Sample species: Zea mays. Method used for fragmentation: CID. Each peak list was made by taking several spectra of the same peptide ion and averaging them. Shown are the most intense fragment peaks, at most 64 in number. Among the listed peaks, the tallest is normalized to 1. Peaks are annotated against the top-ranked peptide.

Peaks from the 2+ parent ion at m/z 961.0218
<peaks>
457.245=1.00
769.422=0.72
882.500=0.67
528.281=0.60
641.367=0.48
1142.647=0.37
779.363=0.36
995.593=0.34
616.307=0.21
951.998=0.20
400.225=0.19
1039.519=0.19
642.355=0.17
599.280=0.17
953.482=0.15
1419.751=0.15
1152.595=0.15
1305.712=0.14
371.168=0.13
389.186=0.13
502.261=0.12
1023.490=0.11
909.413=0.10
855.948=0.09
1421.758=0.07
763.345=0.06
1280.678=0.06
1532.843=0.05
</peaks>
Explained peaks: y3 +PQR at 400.225 | y4 +G at 457.245 | y5 +A at 528.281 | y6 +L at 641.367 | y7 +Q at 769.422 | y8 +L at 882.500 | y9 +L at 995.593 | y10 +F at 1142.647 | y11 +Y at 1305.712 | y12 +N at 1419.751 | y13 +L at 1532.843 | b4 at 389.186 | b5 +L at 502.261 | b6 +N at 616.307 | b7 +Y at 779.363 | b9 +FL at 1039.519 | b10 +L at 1152.595 | b4-H2O at 371.168 | b6-NH3 at 599.280 | b8-NH3 at 909.413 | prec-H2O++ at 951.998
Candidates:
* VASMLNYFLLQLAGPQR (prob. 0.99)
Chemical formula: C88H141N23O23S; Monoisotopic mass: 1920.0291 Da; Share of listed intensity explained: 90%